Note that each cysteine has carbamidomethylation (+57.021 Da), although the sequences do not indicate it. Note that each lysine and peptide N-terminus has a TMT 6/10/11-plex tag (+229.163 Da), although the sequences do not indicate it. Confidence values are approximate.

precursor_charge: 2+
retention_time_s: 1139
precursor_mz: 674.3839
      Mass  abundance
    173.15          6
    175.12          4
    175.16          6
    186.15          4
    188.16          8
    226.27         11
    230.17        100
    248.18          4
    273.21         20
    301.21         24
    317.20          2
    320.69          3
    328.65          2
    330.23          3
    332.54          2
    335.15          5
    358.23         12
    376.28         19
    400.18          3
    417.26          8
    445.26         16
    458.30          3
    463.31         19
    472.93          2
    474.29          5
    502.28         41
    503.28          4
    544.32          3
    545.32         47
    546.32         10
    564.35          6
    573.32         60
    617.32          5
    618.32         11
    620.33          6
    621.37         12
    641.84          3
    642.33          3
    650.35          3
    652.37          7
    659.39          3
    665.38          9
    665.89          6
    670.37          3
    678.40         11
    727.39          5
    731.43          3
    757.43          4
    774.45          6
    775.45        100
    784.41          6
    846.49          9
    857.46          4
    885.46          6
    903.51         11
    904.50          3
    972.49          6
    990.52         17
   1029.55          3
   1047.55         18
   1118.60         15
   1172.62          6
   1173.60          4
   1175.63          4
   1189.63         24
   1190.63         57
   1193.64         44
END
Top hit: AGSGAPGGTSK [firm, 99%]
PTMs: only the fixed ones | Elemental formula: C51[13C]8H100N14[15N]2O19 | Cleavages seen: 10 of 10 | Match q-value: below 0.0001 | Source protein: Tyrosine-protein kinase ABL1 (ABL1, P00519) | Observed mass: 1346.753 Da | Residues whose order the peaks leave open: none
Peak assignments: 230.17 whole tag | 775.45 y6 | 573.32 b5 | 545.32 a5 | 502.28 b4 | 301.21 b1 | 273.21 a1 | 376.28 y1 | 463.31 y2 | 1047.55 y10 | 445.26 b3 | 621.37 y4 | 358.23 b2 | 678.40 y5 | 903.51 y8 | 665.38 p-H2O^2 | 846.49 y7 | 417.26 a3 | 885.46 b9 | 564.35 y3 | 784.41 b8 | 972.49 b10 | 474.29 a4 | 727.39 b7 | 757.43 y6-H2O | 1029.55 y10-H2O | 400.18 internal-PGGTS | 330.23 a2 | 670.37 b6

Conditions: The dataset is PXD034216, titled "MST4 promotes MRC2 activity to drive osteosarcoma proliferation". Sample: Homo sapiens. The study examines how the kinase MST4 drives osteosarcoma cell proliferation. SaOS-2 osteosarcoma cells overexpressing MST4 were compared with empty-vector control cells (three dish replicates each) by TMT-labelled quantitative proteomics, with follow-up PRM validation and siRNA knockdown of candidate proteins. Sample details: strain: SaOS-2; material: osteosarcoma cells; tmt mix: MST4 overexpression and empty vector control, three replicates each. Digested with trypsin. Mass spectrometer Orbitrap Fusion, fragmentation HCD.